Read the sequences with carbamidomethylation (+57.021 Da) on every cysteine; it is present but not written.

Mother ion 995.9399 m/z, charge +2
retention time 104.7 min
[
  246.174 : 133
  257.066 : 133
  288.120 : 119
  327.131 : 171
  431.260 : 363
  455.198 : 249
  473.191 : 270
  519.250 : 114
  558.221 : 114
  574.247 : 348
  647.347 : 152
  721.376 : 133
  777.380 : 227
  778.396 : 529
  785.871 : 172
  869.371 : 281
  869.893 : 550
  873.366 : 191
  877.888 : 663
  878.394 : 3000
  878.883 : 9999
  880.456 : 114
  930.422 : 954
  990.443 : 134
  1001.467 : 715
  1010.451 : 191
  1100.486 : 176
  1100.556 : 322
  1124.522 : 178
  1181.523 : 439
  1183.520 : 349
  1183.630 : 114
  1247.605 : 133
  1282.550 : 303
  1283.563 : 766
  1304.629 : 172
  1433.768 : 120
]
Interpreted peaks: 519.250 = y4; 930.422 = y8; 1001.467 = y9 +A; 1247.605 = y11 +FV; 1304.629 = y12 +G; 558.221 = b5; 1100.486 = b11-H2O
Candidate sequences:
* AQDQDEGFVAGPEQQSRE (confidence 90%)
PTMs: none | Molecular formula: C81H123N25O34 | Theoretical neutral mass: 1989.8664 Da | Bond coverage: 6 of 17 | Observed mass: 1989.865 Da | Residues the ladder does not order: A1-D5, F8-V9, G11-Q14, Q15-E18

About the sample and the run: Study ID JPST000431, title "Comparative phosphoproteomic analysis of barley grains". Recorded for this sample: organism: Hordeum vulgare; material: seed embryo; extract: phosphopeptide enrichment (HAMMOC). Proteolysis: trypsin. Tandem mass spectra were obtained on TripleTOF 5600.